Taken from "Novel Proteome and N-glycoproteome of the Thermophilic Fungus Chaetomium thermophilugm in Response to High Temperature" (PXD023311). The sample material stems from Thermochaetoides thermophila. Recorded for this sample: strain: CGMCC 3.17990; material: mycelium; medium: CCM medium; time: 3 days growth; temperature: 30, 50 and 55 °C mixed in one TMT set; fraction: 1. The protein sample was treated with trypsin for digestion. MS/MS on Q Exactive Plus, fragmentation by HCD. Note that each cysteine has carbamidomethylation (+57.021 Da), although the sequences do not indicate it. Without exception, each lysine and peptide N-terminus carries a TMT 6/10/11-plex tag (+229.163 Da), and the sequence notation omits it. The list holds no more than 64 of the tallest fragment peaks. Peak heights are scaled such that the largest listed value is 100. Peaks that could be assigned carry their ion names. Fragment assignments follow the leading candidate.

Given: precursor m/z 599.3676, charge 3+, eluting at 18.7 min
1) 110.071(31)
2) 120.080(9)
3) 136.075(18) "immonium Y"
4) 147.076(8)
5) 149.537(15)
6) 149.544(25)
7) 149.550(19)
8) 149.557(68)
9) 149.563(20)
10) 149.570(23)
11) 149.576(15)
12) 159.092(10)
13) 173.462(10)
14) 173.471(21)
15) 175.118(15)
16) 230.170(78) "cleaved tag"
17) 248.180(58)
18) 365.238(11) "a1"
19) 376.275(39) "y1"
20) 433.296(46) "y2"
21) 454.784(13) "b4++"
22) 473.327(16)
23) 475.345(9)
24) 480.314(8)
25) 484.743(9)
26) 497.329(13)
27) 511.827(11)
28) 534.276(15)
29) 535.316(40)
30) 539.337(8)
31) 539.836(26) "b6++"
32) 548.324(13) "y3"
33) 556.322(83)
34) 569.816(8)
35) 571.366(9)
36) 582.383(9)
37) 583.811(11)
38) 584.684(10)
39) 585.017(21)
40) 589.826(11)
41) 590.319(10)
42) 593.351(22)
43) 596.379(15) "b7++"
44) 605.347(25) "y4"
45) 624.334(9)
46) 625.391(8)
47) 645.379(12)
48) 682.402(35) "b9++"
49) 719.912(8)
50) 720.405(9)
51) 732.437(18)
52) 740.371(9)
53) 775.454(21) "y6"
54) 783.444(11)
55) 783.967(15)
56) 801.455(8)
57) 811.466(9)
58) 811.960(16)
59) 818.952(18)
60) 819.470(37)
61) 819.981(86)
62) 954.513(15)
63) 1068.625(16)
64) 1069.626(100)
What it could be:
#1 YKASLGLGN[Deamidated]GK	99%
Elemental formula: C73[13C]12H141N16[15N]3O22
Matched intensity: 24%
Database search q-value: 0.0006
Organism: Chaetomium thermophilum
Precursor neutral mass: 1795.081 Da